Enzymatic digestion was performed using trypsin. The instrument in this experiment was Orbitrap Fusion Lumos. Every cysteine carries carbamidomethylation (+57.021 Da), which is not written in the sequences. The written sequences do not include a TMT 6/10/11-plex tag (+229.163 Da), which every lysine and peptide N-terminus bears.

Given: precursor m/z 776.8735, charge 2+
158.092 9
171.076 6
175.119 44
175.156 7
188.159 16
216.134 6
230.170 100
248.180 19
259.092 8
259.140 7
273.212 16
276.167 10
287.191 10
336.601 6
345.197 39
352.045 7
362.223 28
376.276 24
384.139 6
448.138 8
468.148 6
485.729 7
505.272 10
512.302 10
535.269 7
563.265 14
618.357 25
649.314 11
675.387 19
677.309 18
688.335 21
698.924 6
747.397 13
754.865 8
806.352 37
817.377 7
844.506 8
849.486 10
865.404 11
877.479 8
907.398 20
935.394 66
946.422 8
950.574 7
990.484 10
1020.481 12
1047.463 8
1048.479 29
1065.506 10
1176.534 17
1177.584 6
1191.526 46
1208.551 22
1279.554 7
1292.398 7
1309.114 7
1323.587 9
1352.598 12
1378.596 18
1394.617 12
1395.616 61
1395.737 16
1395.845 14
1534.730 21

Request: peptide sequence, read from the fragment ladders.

Neutral mass 1551.732 Da (precursor m/z 776.8735, 2+).

Start at 19.018 (water plus a proton) and follow the y series from the C-terminus:
y1 175.119: +156.101 = R
y2 276.167: +101.048 = T
y4 505.272: +229.105 = a gap, perhaps Q + T
y5 618.357: +113.085 = L/I
y6 747.397: +129.040 = E
y8 990.484: +243.087 = a gap, perhaps D + Q, or E + N, or G + W
y 1208.551: +218.067 = a gap, perhaps A + M(+15.99), or M + S
Step from the final y ion to the whole peptide (MH+): 344.19 = D with the terminal +229.16

b series from the N-terminal end, starting value H+ (1.007):
b1 345.197: +344.190 = D with the terminal +229.16
b 563.265: +218.068 = a gap, perhaps A + M(+15.99), or M + S
b 677.309: +114.044 = N
b 806.352: +129.043 = E
b 935.394: +129.042 = E
b 1048.479: +113.085 = L/I
b 1176.534: +128.055 = Q
From the final b ion to the full peptide (MH+, water subtracted): 358.20 = a gap, not read here

Given the precursor mass, the b ion at 1176.534 and the y ion at 276.167 break bonds that are 101.05 apart: T

So far the sequence reads D[gap 218.068]NEELQTTR, with masses in place of the unread parts. I and L are not distinguished.

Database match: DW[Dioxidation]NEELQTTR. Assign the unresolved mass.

W[Dioxidation] weighs 218.069, for the gap of 218.068.
Whole peptide: calculated 1551.737 Da, measured 1551.732.

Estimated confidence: 90%
Peaks accounted for:
* 230.17 = intact tag
* 935.39 = b5
* 1191.53 = y9-NH3
* 175.12 = y1
* 345.20 = b1
* 806.35 = b4
* 1048.48 = b6
* 618.36 = y5
* 1208.55 = y9
* 907.40 = a5
* 677.31 = b3
* 1176.53 = b7
* 563.27 = b2
* 747.40 = y6
* 1020.48 = a6
* 649.31 = a3
* 990.48 = y8
* 505.27 = y4
* 276.17 = y2
* 158.09 = y1-NH3
* 259.09 = int(EE)
* 535.27 = a2
* 259.14 = y2-NH3